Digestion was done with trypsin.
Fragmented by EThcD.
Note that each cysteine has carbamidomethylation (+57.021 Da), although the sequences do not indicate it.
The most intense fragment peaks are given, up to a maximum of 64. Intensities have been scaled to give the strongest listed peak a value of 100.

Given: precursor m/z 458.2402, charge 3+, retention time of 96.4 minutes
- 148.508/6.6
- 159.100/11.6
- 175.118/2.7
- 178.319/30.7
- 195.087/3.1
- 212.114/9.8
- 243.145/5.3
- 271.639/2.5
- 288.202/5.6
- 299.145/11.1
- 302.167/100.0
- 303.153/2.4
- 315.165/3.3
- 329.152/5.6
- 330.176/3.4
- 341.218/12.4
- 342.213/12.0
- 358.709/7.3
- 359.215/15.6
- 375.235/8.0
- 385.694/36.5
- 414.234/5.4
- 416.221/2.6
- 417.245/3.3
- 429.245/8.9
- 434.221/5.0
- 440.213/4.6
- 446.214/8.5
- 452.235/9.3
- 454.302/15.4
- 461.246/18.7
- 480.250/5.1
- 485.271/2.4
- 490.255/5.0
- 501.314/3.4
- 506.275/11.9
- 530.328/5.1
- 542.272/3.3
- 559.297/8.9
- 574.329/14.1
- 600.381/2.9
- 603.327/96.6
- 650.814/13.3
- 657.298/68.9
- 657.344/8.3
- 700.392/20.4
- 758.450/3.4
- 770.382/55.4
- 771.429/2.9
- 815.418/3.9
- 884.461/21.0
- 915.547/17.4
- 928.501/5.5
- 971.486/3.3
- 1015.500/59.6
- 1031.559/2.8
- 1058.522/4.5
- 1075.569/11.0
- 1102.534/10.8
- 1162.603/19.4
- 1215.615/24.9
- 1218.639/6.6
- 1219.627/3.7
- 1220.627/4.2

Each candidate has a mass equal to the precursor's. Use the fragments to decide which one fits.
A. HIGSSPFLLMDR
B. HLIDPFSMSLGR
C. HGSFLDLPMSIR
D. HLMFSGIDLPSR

C fits best. Matched b, y, c and z ions by option: 5 for A, 4 for B, 33 for C and 5 for D.

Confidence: 99%
Assignments: 302.167 -> y5++, 603.327 -> y5, 657.298 -> b6, 1015.500 -> c9, 770.382 -> b7, 385.694 -> b7++, 1215.615 -> c11, 884.461 -> c8, 700.392 -> z6, 1162.603 -> z10, 359.215 -> z3, 506.275 -> y4, 159.100 -> z1, 299.145 -> c3, 1075.569 -> z9, 1102.534 -> c10, 212.114 -> c2, 452.235 -> p-H2O+++, 559.297 -> c5, 446.214 -> c4, 375.235 -> y3, 358.709 -> y6++, 288.202 -> y2, 329.152 -> b6++, 928.501 -> z8, 490.255 -> z4, 434.221 -> b8++, 1220.627 -> z11+H, 815.418 -> z7, 1219.627 -> z11, 542.272 -> b5, 195.087 -> b2, 175.118 -> y1, 416.221 -> y7++, 271.639 -> b5++